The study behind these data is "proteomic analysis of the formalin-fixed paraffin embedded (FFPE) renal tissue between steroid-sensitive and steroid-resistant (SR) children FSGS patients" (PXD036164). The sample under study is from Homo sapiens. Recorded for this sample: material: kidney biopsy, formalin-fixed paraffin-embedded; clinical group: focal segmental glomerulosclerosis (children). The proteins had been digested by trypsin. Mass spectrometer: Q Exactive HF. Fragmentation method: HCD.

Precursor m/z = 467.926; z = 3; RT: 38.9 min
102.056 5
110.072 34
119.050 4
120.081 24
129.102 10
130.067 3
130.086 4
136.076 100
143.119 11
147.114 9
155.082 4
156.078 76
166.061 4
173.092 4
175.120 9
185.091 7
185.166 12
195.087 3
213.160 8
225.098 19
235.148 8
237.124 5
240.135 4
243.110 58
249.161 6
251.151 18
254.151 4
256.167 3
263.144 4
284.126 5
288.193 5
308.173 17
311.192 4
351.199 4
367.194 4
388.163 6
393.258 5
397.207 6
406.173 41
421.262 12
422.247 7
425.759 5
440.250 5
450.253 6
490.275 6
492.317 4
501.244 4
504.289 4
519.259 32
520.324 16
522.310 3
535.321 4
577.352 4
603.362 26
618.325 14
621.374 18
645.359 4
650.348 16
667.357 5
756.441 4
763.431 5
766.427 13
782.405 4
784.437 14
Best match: LHGLVTYVIYSH [very strong, 99%]
Mods: none
Intensity explained: 69%
Backbone bonds with an ion: 10 of 11
Peptide ends: one end was not made by the enzyme
Assigned peaks: H immonium at 110.072, Y immonium at 136.076, y1 at 156.078, internal LV-CO at 185.166, internal HG at 195.087, internal LV at 213.160, y2-H2O at 225.098, y2 at 243.110, b2 at 251.151, b3 at 308.173, b6^2 at 311.192, y3-H2O at 388.163, y3 at 406.173, b4 at 421.262, y4-H2O at 501.244, y4 at 519.259, b5 at 520.324, b6-H2O at 603.362, y5 at 618.325, b6 at 621.374, a7 at 756.441, b7-H2O at 766.427, b7 at 784.437